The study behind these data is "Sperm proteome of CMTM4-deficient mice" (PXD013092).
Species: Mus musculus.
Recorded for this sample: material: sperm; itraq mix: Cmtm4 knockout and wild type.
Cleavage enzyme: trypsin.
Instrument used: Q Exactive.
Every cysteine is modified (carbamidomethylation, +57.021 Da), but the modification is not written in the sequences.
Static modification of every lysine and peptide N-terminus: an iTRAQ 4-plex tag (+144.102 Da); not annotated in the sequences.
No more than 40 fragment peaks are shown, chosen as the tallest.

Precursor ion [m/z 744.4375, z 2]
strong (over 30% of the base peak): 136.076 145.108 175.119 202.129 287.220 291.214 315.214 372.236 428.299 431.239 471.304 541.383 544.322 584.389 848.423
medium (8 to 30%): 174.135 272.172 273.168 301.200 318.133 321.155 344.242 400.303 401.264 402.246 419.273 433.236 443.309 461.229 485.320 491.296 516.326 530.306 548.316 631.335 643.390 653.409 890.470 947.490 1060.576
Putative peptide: GIILVGNEEQK (99%)
Molecular formula: C60[13C]6H114N16[15N]2O20 | Error: +0.4 ppm | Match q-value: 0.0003 | Organism: Mus musculus
Explained peaks: intact tag (145.108), a1 (174.135), b1 (202.129), a2 (287.220), y1 (291.214), b2 (315.214), a3 (400.303), y2-H2O (401.264), y2-NH3 (402.246), y2 (419.273), b3 (428.299), y3-H2O (530.306), b4 (541.383), y3 (548.316), y6 (848.423), y7 (947.490), y8 (1060.576)